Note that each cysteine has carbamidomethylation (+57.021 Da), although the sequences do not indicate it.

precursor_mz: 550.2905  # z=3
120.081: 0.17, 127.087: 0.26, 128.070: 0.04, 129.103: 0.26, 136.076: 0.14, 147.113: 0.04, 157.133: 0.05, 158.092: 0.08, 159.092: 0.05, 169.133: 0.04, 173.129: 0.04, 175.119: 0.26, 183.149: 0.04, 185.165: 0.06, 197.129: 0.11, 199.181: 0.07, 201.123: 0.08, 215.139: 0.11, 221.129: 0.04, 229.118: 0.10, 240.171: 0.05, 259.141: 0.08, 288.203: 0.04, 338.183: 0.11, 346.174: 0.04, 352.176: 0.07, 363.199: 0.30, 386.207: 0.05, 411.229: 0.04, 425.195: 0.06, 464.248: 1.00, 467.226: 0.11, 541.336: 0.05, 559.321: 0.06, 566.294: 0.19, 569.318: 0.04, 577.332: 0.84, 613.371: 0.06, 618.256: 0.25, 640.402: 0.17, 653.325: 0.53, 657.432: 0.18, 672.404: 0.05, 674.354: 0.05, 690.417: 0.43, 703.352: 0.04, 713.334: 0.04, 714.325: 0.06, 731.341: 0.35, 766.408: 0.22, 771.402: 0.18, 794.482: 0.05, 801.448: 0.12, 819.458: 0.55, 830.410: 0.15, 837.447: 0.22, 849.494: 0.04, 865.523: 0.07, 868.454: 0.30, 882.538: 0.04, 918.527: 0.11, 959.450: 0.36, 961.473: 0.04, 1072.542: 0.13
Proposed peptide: MKENDIVEILTSTR
Confidence: 0.98
PTMs: none | Bonds covered: 8 of 13 | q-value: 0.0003 | Precursor neutral mass: 1647.850 Da
Marked peaks:
120.081: 0.17 (?), 127.087: 0.26 (?), 128.070: 0.04 (?), 129.103: 0.26 (?), 136.076: 0.14 (?), 147.113: 0.04 (?), 157.133: 0.05 (?), 158.092: 0.08 (y1-17), 159.092: 0.05 (?), 169.133: 0.04 (?), 173.129: 0.04 (?), 175.119: 0.26 (y1), 183.149: 0.04 (?), 185.165: 0.06 (?), 197.129: 0.11 (int(LT-18)), 199.181: 0.07 (?), 201.123: 0.08 (int(DI-28)), 215.139: 0.11 (int(LT)), 221.129: 0.04 (?), 229.118: 0.10 (int(DI)), 240.171: 0.05 (?), 259.141: 0.08 (y2-17), 288.203: 0.04 (?), 338.183: 0.11 (?), 346.174: 0.04 (y3-17), 352.176: 0.07 (?), 363.199: 0.30 (y3), 386.207: 0.05 (?), 411.229: 0.04 (?), 425.195: 0.06 (?), 464.248: 1.00 (y4), 467.226: 0.11 (?), 541.336: 0.05 (?), 559.321: 0.06 (y5-18), 566.294: 0.19 (?), 569.318: 0.04 (?), 577.332: 0.84 (y5), 613.371: 0.06 (?), 618.256: 0.25 (b5), 640.402: 0.17 (?), 653.325: 0.53 (?), 657.432: 0.18 (?), 672.404: 0.05 (y6-18), 674.354: 0.05 (?), 690.417: 0.43 (y6), 703.352: 0.04 (?), 713.334: 0.04 (b6-18), 714.325: 0.06 (?), 731.341: 0.35 (b6), 766.408: 0.22 (?), 771.402: 0.18 (?), 794.482: 0.05 (?), 801.448: 0.12 (y7-18), 819.458: 0.55 (y7), 830.410: 0.15 (b7), 837.447: 0.22 (?), 849.494: 0.04 (?), 865.523: 0.07 (?), 868.454: 0.30 (?), 882.538: 0.04 (?), 918.527: 0.11 (y8), 959.450: 0.36 (b8), 961.473: 0.04 (?), 1072.542: 0.13 (b9)

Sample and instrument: Species: Enterobacter cloacae. Sample details: strain: ATCC 23355; material: cell lysate; extract: streptavidin enrichment of click-labelled proteins. Protein cleavage by trypsin. Instrument for these spectra: Q Exactive Plus. Where isotope peaks gave a fragment's charge, it was converted to its singly charged m/z.